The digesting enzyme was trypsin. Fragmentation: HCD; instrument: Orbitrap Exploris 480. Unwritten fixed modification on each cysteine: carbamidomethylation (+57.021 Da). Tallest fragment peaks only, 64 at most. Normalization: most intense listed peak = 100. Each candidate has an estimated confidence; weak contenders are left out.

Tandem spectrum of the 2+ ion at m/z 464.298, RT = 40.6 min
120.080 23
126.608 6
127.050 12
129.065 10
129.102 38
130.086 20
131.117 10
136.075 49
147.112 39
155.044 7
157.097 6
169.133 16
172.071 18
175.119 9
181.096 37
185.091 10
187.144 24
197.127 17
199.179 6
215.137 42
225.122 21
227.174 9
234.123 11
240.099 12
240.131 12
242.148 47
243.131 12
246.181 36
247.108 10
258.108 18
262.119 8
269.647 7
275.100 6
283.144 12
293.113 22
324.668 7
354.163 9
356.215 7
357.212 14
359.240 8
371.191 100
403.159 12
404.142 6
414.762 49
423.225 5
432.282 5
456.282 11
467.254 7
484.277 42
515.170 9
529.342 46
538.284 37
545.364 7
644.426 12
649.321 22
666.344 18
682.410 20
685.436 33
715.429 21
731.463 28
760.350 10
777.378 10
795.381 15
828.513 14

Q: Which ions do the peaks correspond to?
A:
129.102  y1-H2O
130.086  y1-NH3
147.112  y1
169.133  a2
197.127  b2
246.181  y2
414.762  y8^2
432.282  y4
484.277  int(PSVLS)
545.364  y5
644.426  y6
682.410  b7
731.463  y7
828.513  y8

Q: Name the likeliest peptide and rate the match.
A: VPSVLSVVK
Conf.: high, 99%

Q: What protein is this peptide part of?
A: Trafficking protein particle complex subunit 8 (trpp-8, Q9BI63), residues 1267 to 1275.

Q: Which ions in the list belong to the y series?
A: y1, y2, y4, y5, y6, y7 and y8.